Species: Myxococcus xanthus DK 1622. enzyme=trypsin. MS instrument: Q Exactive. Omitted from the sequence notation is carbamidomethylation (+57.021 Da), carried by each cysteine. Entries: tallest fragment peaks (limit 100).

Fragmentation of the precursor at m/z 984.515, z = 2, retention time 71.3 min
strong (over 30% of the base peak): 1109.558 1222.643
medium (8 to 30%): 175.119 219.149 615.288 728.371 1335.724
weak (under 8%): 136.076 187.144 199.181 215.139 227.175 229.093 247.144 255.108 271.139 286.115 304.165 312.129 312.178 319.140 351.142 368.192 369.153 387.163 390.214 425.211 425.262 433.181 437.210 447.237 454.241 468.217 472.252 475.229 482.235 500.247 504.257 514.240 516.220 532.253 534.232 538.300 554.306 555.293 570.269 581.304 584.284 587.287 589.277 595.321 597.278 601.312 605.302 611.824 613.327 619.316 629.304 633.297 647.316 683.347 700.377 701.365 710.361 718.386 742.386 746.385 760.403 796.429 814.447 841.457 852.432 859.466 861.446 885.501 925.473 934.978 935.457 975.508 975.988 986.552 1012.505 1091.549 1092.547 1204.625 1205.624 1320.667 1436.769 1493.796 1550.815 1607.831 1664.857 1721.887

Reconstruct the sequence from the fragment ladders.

Precursor m/z 984.515 at 2+ works out to 1967.015 Da neutral mass.

The y series goes from the C-terminus, and its starting value is water plus a proton (19.018):
y1 175.119: +156.101 = R
y2 312.178: +137.059 = H
y3 425.262: +113.084 = L/I
y4 554.306: +129.044 = E
y5 683.347: +129.041 = E
y6 796.429: +113.082 = L/I
y7 925.473: +129.044 = E
y8 1012.505: +87.032 = S
y9 1109.558: +97.053 = P
y10 1222.643: +113.085 = L/I
y11 1335.724: +113.081 = L/I
y12 1436.769: +101.045 = T
y13 1493.796: +57.027 = G
y14 1550.815: +57.019 = G
y15 1607.831: +57.016 = G
y16 1664.857: +57.026 = G
y17 1721.887: +57.030 = G
The whole peptide (MH+) lies 246.14 above the last y ion, matching maybe F + V; order not shown

From a start of one proton (1.007), the b ions read from the N-terminal end:
b2 247.144: +246.137 = maybe F + V; order not shown
b3 304.165: +57.021 = G
b? 475.229: +171.064 = maybe G + N; order not shown
b? 532.253: +57.024 = G
b? 633.297: +101.044 = T
b? 746.385: +113.088 = L/I
b? 859.466: +113.081 = L/I

Combined: <246.137>GGGGGTLLPSELEELHR. These steps give only the mass of each gap. Read L as L or I.

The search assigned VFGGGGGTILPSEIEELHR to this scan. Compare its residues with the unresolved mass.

246.137 = VF (calculated 246.137)
Whole peptide: calculated 1967.011 Da, measured 1967.015.

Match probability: 99%
Labelled peaks:
y1: 175.119
internal TI-CO: 187.144
internal IL-CO: 199.181
internal TI: 215.139
a2: 219.149
internal IL: 227.175
internal GGGG: 229.093
b2: 247.144
b3: 304.165
y2: 312.178
internal FGGG: 319.140
y3: 425.262
a6: 447.237
b6: 475.229
a7: 504.257
b7-H2O: 514.240
b7: 532.253
y4: 554.306
a8: 605.302
y10^2+: 611.824
b8-H2O: 615.288
b8: 633.297
y5: 683.347
a9: 718.386
b9-H2O: 728.371
b9: 746.385
y6: 796.429
b10-H2O: 841.457
y17-H2O^2+: 852.432
b10: 859.466
y17^2+: 861.446
y7: 925.473
y18^2+: 934.978
prec-H2O^2+: 975.508
y8: 1012.505
y9-H2O: 1091.549
y9-H2O iso1: 1092.547
y9: 1109.558
y10-H2O: 1204.625
y10-NH3: 1205.624
y10: 1222.643
y11: 1335.724
y12: 1436.769
y13: 1493.796
y14: 1550.815
y15: 1607.831
y16: 1664.857
y17: 1721.887